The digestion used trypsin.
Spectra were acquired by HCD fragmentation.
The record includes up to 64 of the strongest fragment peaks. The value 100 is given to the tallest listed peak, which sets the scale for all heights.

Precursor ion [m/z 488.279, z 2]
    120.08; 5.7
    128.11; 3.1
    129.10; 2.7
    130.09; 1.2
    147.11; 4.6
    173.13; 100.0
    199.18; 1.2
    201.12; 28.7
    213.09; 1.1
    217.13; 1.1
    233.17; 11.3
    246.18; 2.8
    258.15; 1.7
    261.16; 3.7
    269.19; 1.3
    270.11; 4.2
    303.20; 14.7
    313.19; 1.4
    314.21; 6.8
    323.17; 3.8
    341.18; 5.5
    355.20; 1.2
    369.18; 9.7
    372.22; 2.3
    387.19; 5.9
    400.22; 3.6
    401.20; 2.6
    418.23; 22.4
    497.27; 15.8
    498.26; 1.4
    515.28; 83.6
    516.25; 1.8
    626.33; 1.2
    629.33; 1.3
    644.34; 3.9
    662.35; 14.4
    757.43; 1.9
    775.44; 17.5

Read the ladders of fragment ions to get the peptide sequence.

For precursor m/z 488.279 and charge 2+: neutral mass 974.543 Da.

y series, reading in from the C-terminus, initial value water plus a proton (19.018):
y1 147.11: +128.09 = K
y2 246.18: +99.07 = V
y3 303.20: +57.02 = G
y4 418.23: +115.03 = a mass that would fit D
y5 515.28: +97.05 = P
y6 662.35: +147.07 = F
y7 775.44: +113.09 = L/I
Mass difference, last y ion to MH+: 200.11 = tentatively L/I + S, or T + V, order unknown

Reading the b ions from the N-terminus, with a proton (1.007) as the start:
b2 201.12: +200.11 = tentatively L/I + S, or T + V, order unknown
b3 314.21: +113.09 = L/I

From these steps alone: <200.11>LFP<115.03>GVK. Leu and Ile weigh the same, so both are written L.

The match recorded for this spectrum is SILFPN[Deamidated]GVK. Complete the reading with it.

Gap 200.11 -> SI (200.116)
Gap 115.03 -> N[Deamidated] (115.027)
Calculated mass 974.544 Da; observed 974.543 Da.

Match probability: 99%
Peak identities:
147.11: y1
246.18: y2
303.20: y3
418.23: y4
515.28: y5
258.15: y5^2
662.35: y6
775.44: y7
201.12: b2
314.21: b3
129.10: y1-H2O
130.09: y1-NH3
400.22: y4-H2O
401.20: y4-NH3
498.26: y5-NH3
173.13: a2
213.09: int PN[Deamidated]
233.17: int LF-CO
261.16: int LF
270.11: int PN[Deamidated]G
369.18: int PN[Deamidated]GV
120.08: imm F